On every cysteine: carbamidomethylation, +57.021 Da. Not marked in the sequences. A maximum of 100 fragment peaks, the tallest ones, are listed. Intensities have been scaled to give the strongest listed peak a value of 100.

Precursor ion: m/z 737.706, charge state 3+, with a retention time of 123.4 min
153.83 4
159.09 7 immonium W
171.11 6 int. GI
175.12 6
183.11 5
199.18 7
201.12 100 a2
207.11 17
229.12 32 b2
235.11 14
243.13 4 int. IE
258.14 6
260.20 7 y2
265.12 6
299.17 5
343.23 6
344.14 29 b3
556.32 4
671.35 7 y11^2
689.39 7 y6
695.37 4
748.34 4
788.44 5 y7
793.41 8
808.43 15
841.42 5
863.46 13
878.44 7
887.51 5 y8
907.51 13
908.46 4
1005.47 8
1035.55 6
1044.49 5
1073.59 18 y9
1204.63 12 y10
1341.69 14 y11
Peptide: DLDIENGIHMWVVSDNLLK
Match confidence: 99%
Explained intensity: 60% | Bond coverage: 9 of 18 | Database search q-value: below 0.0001 | Protein: Aspartate-semialdehyde dehydrogenase (asd, P10539) | Location: 310-328 | Taxon: Streptococcus mutans

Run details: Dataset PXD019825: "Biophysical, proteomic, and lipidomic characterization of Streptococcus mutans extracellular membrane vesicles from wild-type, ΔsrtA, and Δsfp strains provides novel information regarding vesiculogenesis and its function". The material is from Streptococcus mutans serotype C. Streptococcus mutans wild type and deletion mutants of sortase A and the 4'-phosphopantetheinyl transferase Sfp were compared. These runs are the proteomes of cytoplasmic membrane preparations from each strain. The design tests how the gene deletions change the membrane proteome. The peptides result from digestion with trypsin. The instrument in this experiment was Q Exactive HF.